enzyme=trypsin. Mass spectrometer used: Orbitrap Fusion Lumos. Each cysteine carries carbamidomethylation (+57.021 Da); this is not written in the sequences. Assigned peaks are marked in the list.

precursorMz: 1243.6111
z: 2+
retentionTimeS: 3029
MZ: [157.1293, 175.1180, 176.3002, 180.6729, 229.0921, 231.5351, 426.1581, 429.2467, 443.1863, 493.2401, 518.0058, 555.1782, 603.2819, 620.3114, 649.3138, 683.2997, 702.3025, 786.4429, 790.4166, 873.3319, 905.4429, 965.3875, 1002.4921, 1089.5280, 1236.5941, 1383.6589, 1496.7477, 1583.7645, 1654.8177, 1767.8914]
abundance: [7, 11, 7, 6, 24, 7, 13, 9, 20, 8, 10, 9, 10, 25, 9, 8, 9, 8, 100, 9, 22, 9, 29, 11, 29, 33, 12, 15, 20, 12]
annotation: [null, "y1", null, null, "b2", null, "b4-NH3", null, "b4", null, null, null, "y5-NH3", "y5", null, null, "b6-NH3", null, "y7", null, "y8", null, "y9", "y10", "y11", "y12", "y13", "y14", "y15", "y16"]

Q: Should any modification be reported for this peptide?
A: Yes. Mods: deamidation on N15.

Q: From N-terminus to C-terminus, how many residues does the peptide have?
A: Its length is 22 residues.

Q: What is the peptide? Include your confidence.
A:
1. NNVDIYIASIFFSPN(+0.98)GIPNAYR, almost certain

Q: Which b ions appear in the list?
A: b2 and b4.

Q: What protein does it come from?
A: Nitrilase/cyanide hydratase and apolipoprotein N-acyltransferase (Fjoh_4898, A5FA75), residues 156 to 177.

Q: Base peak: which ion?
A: m/z 790.4166 is due to y7, that is, the last 7 residues (GIPNAYR), charge 1+.